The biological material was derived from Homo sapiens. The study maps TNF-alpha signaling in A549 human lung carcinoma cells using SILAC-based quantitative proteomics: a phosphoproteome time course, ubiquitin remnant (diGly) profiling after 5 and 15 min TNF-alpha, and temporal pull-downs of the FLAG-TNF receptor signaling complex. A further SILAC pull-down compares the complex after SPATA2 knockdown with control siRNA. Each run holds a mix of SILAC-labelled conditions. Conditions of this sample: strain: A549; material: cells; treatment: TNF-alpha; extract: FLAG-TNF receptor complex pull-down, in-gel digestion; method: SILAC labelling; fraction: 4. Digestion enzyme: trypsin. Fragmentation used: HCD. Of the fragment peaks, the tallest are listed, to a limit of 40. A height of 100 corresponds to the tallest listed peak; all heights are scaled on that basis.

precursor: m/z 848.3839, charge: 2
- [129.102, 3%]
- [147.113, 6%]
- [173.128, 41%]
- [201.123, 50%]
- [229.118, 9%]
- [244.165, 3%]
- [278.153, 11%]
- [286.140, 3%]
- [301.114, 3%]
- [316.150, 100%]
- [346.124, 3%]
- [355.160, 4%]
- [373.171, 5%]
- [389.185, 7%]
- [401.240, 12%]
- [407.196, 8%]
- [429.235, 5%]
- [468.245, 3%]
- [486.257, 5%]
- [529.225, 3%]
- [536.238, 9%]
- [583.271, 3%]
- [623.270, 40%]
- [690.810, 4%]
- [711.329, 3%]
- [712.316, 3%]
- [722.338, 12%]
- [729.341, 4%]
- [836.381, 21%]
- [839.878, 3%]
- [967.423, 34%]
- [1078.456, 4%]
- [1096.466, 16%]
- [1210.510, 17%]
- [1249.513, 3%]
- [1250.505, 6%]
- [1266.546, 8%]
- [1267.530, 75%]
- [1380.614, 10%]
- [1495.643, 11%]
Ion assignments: y1 +K (147.113), y2 +M (278.153), y3 +E (407.196), y4 +E (536.238), y5 +S (623.270), y6 +V (722.338), y7 +N (836.381), y8 +M (967.423), y9 +Q[Deamidated] (1096.466), y10 +N (1210.510), y11 +G (1267.530), y12 +I (1380.614), y12++ (690.810), y13 +D (1495.643), b2 +SL (201.123), b3 +D (316.150), b4 +I (429.235), b5 +G (486.257), b7 +NQ[Deamidated] (729.341), y1-H2O (129.102), y3-H2O (389.185), y9-H2O (1078.456), y11-H2O (1249.513), y11-NH3 (1250.505), b5-H2O (468.245), b6-NH3 (583.271), b7-H2O (711.329), b7-NH3 (712.316), a2 (173.128), a4 (401.240), LD internal (229.118), DIG internal (286.140), GNQ[Deamidated] internal (301.114), SEE internal (346.124)
Plausible peptides:
#1 SLDIGNQ[Deamidated]MNVSEEMK (confidence 98%)
Mods: deamidation on Q7
Formula: C68H114N18O28S2
Bond coverage: 13 of 14
Protein match: SCY1-like protein 2 (SCYL2, Q6P3W7)
Position in protein: 622-636
Organism: Homo sapiens
Measured neutral mass: 1694.753 Da
Stretches of unproven order: S1-L2